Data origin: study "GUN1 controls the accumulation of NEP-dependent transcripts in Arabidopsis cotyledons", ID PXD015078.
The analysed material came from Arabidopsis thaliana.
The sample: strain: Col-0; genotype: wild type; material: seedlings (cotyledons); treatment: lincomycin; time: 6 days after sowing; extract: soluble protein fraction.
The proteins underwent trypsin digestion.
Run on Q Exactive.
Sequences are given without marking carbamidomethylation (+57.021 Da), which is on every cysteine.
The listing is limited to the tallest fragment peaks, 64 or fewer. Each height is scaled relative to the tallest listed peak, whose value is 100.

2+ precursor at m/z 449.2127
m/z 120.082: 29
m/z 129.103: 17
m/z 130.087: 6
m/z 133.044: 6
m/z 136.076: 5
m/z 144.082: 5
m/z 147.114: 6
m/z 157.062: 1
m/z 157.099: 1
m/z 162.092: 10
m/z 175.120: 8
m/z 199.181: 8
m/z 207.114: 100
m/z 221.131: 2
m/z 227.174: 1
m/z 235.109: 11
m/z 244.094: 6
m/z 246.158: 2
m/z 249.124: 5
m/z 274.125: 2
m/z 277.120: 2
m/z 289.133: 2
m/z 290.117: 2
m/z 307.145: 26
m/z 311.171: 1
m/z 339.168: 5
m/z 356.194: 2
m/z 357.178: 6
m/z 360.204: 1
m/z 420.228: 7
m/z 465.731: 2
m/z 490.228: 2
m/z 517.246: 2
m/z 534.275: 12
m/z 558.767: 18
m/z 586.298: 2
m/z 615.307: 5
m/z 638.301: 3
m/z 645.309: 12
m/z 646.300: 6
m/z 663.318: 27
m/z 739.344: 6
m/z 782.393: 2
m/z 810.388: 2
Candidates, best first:
1. SFENLCK - 99%
Mods: only the fixed ones
Elemental formula: C38H60N10O13S
Error: +5.2 ppm
Explained intensity: 76%
Bond coverage: 6 of 6
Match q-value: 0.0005
Neutral mass: 896.411 Da
Marked peaks:
ion	m/z
y1	147.114
y2	307.145
y3	420.228
y4	534.275
y5	663.318
y6	810.388
b2	235.109
y1-H2O	129.103
y1-NH3	130.087
y2-H2O	289.133
y2-NH3	290.117
y4-NH3	517.246
y5-H2O	645.309
a2	207.114
int. EN	244.094
int. FE-CO	249.124
int. LC	274.125
int. FE	277.120
int. ENL-H2O	339.168
int. ENL	357.178
imm. F	120.082
imm. C(cam)	133.044